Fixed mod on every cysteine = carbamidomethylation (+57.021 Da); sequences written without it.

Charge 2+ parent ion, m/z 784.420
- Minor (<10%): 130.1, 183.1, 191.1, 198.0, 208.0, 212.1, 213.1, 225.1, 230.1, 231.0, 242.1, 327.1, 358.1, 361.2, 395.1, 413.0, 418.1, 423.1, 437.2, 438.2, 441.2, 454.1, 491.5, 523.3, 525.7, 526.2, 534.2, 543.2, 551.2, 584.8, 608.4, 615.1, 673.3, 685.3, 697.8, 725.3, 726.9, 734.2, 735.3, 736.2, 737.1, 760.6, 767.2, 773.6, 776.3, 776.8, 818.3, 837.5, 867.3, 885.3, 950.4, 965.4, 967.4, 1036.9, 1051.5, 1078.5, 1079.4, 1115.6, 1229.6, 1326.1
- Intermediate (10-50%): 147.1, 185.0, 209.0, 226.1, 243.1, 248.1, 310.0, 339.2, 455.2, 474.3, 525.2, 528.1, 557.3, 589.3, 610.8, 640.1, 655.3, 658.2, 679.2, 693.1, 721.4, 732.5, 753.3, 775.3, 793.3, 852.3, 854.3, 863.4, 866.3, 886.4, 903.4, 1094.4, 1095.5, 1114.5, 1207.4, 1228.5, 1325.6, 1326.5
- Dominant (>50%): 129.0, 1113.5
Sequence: KNPDPLQGEDLLTK
Confidence: firm
Not ruled out: none close
Share of listed intensity explained: 45%
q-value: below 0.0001
Protein's organism: Trichodesmium erythraeum
Order not shown by the fragments: K1-N2, P5-L6, G8-E9
Peak labels:
y1: 147.1
y2: 248.1
y3: 361.2
y4: 474.3
y5: 589.3
y8: 903.4
y10: 1113.5
y10(2+): 557.3
y11: 1228.5
y12: 1325.6
b2: 243.1
b4: 455.2
b7: 793.3
b10: 1094.4
b11: 1207.4
y1-H2O: 129.0
y2-H2O: 230.1
y8-H2O: 885.3
y8-NH3: 886.4
y10-H2O: 1095.5
b2-H2O: 225.1
b2-NH3: 226.1
b4-H2O: 437.2
b4-NH3: 438.2
b5-H2O: 534.2
y10 iso1: 1114.5
y11 iso1: 1229.6

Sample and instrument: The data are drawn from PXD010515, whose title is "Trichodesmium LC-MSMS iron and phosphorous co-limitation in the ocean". Species of origin: Trichodesmium erythraeum IMS101. The sample: strain: IMS101. Digestion of the proteins employed trypsin. The instrument used was Orbitrap Fusion. The fragment scans are low resolution (about ±0.5 m/z).